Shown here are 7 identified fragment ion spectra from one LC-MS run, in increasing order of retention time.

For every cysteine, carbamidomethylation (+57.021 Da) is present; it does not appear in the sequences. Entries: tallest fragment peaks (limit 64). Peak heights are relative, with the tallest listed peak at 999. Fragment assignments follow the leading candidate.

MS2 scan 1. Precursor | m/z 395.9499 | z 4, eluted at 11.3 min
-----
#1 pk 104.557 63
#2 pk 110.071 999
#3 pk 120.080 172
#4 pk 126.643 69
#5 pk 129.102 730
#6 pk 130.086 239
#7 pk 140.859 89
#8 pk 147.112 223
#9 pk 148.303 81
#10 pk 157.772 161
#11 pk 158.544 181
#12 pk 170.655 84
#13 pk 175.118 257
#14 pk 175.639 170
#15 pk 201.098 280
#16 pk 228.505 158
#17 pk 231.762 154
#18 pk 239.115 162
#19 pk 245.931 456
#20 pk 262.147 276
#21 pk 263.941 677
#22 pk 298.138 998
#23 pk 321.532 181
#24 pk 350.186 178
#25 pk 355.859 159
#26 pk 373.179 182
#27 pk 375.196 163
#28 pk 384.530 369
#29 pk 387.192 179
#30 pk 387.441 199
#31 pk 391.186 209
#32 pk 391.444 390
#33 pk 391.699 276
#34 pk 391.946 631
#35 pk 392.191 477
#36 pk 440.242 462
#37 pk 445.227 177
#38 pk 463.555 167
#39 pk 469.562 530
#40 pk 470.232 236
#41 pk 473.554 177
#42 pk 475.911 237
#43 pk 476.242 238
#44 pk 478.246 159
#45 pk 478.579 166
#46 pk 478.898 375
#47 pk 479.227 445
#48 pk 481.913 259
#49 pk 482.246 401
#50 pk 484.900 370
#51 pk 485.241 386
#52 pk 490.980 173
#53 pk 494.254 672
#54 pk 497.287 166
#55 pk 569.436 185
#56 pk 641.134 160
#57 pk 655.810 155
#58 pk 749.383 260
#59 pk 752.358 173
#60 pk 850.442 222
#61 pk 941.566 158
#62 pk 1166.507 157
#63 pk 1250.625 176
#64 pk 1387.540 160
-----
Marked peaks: y1 +K = 147.112 | y6 = 749.383 | y6(2+) = 375.196 | y7 +T = 850.442 | y8(2+) +H = 494.254 | y11(3+) +WRN = 481.913 | b9(3+) = 392.191 | b11(3+) +PY = 478.898 | y1-H2O = 129.102 | y1-NH3 = 130.086 | y8-H2O(2+) = 485.241 | precursor-H2O(4+) = 391.444 | precursor-NH3(4+) = 391.699 | immonium H = 110.071 | y11(3+) isotope = 482.246
Ranking:
1. HWRNHTGERPYK | 99%
Modifications: none
Mass error: -3.3 ppm
Order not fixed by the main ion series: W2-N4, G7-R9, P10-Y11

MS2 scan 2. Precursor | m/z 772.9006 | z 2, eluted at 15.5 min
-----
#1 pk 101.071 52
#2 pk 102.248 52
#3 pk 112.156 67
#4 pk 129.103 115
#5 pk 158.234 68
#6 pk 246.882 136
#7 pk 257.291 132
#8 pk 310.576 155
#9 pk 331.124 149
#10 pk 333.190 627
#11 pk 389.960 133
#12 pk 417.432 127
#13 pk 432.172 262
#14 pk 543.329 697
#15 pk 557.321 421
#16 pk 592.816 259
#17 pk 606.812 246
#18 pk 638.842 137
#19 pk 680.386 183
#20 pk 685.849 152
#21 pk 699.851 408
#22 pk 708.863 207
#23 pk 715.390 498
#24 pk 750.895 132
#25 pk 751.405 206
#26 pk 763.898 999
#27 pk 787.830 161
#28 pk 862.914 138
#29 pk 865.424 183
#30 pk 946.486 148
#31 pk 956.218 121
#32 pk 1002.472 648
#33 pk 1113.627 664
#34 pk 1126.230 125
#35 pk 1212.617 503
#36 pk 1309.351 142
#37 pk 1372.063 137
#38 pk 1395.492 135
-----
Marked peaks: y2 +WK = 333.190 | y4 +PI = 543.329 | y5 +H = 680.386 | y9 = 1113.627 | y9(2+) = 557.321 | y12(2+) +SQT = 715.390 | b3 +DSQ = 331.124 | b4 +T = 432.172 | b8 = 865.424 | b9 +H = 1002.472 | b11 +PI = 1212.617 | b11(2+) = 606.812 | b12(2+) +W = 699.851 | y1-H2O = 129.103 | precursor-H2O(2+) = 763.898 | immonium Q = 101.071
Ranking:
1. DSQTPHKAHPIWK | 99%
Modifications: none
Mass error: -1.9 ppm
Order not fixed by the main ion series: S2-Q3, P5-A8, P10-I11

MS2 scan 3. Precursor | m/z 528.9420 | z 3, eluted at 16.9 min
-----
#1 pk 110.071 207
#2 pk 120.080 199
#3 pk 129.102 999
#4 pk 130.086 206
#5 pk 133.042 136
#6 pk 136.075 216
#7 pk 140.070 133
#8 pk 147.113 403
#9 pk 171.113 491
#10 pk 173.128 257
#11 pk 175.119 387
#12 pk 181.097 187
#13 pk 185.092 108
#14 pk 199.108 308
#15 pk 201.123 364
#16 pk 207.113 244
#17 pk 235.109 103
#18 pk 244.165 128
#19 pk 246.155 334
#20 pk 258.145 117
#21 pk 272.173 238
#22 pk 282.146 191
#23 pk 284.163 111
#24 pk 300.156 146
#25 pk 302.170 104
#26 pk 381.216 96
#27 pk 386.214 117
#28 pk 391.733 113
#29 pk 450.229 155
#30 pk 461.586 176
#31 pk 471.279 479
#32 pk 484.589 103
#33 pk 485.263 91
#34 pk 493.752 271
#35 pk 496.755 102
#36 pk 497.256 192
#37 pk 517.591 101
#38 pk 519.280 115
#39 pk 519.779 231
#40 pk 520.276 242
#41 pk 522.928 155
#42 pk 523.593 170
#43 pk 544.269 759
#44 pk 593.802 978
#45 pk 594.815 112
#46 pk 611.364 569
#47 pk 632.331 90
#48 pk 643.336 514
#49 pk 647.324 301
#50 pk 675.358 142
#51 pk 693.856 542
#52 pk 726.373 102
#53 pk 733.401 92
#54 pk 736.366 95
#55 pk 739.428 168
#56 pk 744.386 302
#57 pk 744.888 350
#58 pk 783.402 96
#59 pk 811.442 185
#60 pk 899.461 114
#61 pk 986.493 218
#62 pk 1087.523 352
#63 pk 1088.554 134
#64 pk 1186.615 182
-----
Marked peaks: y1 +R = 175.119 | y2 +P = 272.173 | y3 +N = 386.214 | y5 +PK = 611.364 | y6 +Q = 739.428 | y7 +C = 899.461 | y7(2+) = 450.229 | y8 +S = 986.493 | y8(2+) = 493.752 | y9 +T = 1087.523 | y9(2+) = 544.269 | y10 +V = 1186.615 | y10(2+) = 593.802 | y11(2+) +V = 643.336 | y12(2+) +T = 693.856 | y13(2+) +T = 744.386 | b2 +PT = 199.108 | b3 +T = 300.156 | b2-H2O = 181.097 | b3-H2O = 282.146 | b4-H2O = 381.216 | a2 = 171.113 | internal TV-CO = 173.128 | internal TV = 201.123 | internal TTV-H2O = 284.163 | internal TTV = 302.170 | immonium C(cam) = 133.042 | y13(2+) isotope = 744.888
Ranking:
1. PTTVVTSCQPKNPR | 99%
Modifications: only the fixed ones
Mass error: -3.0 ppm
Order not fixed by the main ion series: P10-K11

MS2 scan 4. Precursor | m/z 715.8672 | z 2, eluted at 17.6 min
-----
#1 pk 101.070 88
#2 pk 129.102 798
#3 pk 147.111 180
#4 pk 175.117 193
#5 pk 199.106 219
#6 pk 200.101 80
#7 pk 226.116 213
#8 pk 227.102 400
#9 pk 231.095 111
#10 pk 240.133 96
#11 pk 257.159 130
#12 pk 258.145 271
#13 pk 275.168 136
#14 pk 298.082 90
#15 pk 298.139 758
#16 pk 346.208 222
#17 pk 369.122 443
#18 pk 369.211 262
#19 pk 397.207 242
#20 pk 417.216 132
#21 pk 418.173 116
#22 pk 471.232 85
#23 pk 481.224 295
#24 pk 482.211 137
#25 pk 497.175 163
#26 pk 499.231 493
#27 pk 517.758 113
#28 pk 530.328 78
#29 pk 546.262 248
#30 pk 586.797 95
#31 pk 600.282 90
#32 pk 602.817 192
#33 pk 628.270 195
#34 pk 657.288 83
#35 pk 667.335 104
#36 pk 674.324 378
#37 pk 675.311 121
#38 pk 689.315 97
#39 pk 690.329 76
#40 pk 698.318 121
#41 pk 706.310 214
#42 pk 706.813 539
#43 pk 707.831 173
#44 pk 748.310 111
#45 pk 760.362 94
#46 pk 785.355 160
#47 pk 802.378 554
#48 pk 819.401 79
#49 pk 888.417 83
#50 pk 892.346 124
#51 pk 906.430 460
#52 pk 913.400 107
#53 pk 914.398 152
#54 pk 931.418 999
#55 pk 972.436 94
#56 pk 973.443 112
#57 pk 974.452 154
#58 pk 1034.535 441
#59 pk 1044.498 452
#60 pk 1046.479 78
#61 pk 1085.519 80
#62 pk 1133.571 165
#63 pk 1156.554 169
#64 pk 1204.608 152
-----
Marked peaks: y1 +K = 147.111 | y2 +Q = 275.168 | y3 +A = 346.208 | y5 +AL = 530.328 | y7 +CE = 819.401 | y8 +S = 906.430 | y9 +K = 1034.535 | y9(2+) = 517.758 | y10 +V = 1133.571 | y11 +A = 1204.608 | y11(2+) = 602.817 | y12(2+) +E = 667.335 | b2 +PE = 227.102 | b3 +A = 298.139 | b4 +V = 397.207 | b9 = 972.436 | b10 +L = 1085.519 | b11 +A = 1156.554 | y1-H2O = 129.102 | y2-H2O = 257.159 | y2-NH3 = 258.145 | y7-NH3 = 802.378 | y8-H2O = 888.417 | a2 = 199.106 | a4 = 369.211 | immonium Q = 101.070 | b9 isotope = 973.443
Ranking:
1. PEAVKSCEALAQK | 99%
Modifications: only the fixed ones
Mass error: -2.6 ppm
Order not fixed by the main ion series: C7-E8

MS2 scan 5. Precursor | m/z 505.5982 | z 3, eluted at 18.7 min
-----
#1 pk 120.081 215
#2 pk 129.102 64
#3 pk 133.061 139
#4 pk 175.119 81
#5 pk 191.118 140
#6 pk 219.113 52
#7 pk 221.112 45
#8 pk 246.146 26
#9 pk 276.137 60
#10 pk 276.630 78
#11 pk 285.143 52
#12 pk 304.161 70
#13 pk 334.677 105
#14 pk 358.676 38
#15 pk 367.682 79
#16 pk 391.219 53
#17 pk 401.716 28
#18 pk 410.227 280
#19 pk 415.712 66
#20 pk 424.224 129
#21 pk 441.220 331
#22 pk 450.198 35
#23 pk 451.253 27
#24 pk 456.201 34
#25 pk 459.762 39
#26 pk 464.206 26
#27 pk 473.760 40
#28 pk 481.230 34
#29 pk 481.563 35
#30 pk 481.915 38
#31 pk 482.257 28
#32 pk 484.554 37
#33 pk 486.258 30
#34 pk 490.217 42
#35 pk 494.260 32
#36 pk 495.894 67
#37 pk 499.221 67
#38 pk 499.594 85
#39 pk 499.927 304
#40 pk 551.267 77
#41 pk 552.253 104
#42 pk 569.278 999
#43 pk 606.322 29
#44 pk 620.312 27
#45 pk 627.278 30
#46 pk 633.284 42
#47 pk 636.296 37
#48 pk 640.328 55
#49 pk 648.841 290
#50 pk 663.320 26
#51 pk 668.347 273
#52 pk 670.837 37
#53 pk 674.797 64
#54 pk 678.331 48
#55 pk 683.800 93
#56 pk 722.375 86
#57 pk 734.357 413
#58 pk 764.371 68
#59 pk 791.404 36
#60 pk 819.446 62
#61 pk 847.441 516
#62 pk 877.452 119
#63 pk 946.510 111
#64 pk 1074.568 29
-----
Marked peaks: y1 +R = 175.119 | y2 +E = 304.161 | y3 +H = 441.220 | y3(2+) = 221.112 | y4 +Q = 569.278 | y4(2+) = 285.143 | y5 +V = 668.347 | y5(2+) = 334.677 | y6(2+) +L = 391.219 | y11(2+) = 648.841 | y12(2+) +F = 722.375 | b2 +AF = 219.113 | b6 = 620.312 | b7 +N = 734.357 | b7(2+) = 367.682 | b8 +L = 847.441 | b8(2+) = 424.224 | b9 +V = 946.510 | b9(2+) = 473.760 | b10 +Q = 1074.568 | b11(2+) +H = 606.322 | b12(2+) +E = 670.837 | y4-H2O = 551.267 | y4-NH3 = 552.253 | y4-H2O(2+) = 276.137 | y4-NH3(2+) = 276.630 | y11-NH3(2+) = 640.328 | b7-H2O(2+) = 358.676 | b8-NH3(2+) = 415.712 | a2 = 191.118 | a8 = 819.446 | precursor-H2O(3+) = 499.594 | precursor-NH3(3+) = 499.927 | immonium F = 120.081
Ranking:
1. AFSRASNLVQHER | 99%
Modifications: none
Mass error: -1.5 ppm
Order not fixed by the main ion series: S3-S6

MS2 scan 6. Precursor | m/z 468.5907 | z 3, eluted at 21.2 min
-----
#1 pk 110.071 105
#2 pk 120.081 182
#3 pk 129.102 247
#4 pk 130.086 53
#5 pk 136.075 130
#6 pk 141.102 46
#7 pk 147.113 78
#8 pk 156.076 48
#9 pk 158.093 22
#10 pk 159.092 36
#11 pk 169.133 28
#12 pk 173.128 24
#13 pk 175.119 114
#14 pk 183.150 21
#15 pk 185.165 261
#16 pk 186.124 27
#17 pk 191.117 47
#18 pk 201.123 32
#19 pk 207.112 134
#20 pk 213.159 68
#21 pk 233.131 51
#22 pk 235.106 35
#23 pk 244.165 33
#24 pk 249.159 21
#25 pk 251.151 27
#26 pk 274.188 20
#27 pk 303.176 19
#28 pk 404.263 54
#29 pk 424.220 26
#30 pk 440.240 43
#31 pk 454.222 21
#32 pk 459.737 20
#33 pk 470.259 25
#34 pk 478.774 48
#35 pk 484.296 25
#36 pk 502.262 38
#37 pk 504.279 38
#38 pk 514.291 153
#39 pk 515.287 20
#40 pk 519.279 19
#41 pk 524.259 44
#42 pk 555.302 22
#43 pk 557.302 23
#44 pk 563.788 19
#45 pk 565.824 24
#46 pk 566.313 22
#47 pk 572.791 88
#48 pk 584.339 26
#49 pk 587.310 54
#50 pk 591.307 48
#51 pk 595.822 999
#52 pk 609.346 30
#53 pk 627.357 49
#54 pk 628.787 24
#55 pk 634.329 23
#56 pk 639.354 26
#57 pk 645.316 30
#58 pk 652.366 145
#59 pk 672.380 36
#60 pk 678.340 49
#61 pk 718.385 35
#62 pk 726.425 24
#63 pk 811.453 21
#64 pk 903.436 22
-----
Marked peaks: y1 +R = 175.119 | y2 +V = 274.188 | y4 +TE = 504.279 | y5 +S = 591.307 | y6 +S = 678.340 | y11(2+) = 595.822 | b6 = 627.357 | b7 +V = 726.425 | y1-NH3 = 158.093 | y11-NH3(2+) = 587.310 | b6-H2O = 609.346 | a2 = 186.124
Ranking:
1. NVRAVSVSSTEVR | 99%
Modifications: none
Mass error: -1.8 ppm
Order not fixed by the main ion series: N1-V2, R3-S6, T10-E11

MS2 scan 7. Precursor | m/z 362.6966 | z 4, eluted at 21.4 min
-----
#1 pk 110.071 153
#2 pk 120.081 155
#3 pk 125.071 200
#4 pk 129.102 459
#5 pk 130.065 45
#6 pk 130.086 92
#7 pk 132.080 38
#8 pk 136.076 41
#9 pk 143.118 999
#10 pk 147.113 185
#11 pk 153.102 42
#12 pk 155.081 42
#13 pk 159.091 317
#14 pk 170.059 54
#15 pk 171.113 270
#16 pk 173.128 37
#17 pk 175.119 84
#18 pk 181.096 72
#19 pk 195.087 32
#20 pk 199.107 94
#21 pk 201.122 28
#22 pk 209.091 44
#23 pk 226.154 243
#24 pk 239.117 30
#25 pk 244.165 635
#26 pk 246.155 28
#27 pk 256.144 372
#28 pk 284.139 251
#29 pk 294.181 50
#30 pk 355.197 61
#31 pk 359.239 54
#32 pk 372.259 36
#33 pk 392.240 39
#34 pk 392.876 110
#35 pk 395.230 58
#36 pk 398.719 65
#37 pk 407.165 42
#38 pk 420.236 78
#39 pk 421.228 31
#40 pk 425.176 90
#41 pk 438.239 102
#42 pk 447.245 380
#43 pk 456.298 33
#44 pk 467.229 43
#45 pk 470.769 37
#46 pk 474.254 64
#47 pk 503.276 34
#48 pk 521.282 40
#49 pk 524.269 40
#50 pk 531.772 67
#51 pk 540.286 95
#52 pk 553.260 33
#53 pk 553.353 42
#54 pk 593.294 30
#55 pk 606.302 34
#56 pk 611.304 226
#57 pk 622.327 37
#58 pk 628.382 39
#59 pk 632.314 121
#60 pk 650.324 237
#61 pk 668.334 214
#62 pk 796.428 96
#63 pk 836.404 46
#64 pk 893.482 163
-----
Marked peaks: y1 +K = 147.113 | y2 +P = 244.165 | y4 +TE = 474.254 | y6 +GH = 668.334 | y7 +K = 796.428 | y7(2+) = 398.719 | y8 +P = 893.482 | y8(2+) = 447.245 | y9(2+) +W = 540.286 | y10(3+) +P = 392.876 | b2 +GI = 171.113 | y1-H2O = 129.102 | y1-NH3 = 130.086 | y2-H2O = 226.154 | y3-H2O = 355.197 | y6-H2O = 650.324 | y8-H2O(2+) = 438.239 | y9-NH3(2+) = 531.772 | b2-H2O = 153.102 | a2 = 143.118 | internal TP-H2O = 181.096 | internal GH = 195.087 | internal TP = 199.107 | internal PW-CO = 256.144 | internal PW = 284.139 | internal PKGH = 420.236 | internal GHTE = 425.176 | internal PKGHT = 521.282 | immonium H = 110.071 | immonium W = 159.091
Ranking:
1. GITPWPKGHTEPK | 99%
Modifications: none
Mass error: -3.2 ppm
Order not fixed by the main ion series: G1-I2, G8-H9, T10-E11

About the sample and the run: The sample: run type: standard. Ions fragmented via HCD. The sample consists of synthetic peptides.